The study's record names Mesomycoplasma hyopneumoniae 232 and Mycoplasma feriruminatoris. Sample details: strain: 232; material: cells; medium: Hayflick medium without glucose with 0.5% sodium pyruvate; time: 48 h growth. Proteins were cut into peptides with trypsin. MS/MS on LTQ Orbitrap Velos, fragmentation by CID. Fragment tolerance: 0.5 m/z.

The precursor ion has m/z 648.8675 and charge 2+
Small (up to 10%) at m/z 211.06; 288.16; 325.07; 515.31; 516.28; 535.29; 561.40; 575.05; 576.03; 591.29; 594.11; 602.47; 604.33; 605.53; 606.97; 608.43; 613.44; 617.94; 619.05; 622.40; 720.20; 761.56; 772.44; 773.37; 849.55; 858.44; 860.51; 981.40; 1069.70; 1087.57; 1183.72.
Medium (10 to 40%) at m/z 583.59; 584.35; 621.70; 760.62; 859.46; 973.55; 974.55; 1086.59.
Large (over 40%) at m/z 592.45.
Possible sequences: {"IPLNSQENILR": "firm"}
Monoisotopic mass: 1295.7197 Da
Matched intensity: 65%
Bonds covered: 7 of 10
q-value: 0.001
Species: Mesomycoplasma hyopneumoniae
Fragment assignments: 211.06 b2, 288.16 y2, 515.31 y4, 516.28 y4 isotope, 583.59 y10-H2O++, 592.45 y10++, 772.44 y6, 773.37 y6 isotope, 859.46 y7, 860.51 y7 isotope, 973.55 y8, 974.55 y8 isotope, 1086.59 y9, 1087.57 y9 isotope, 1183.72 y10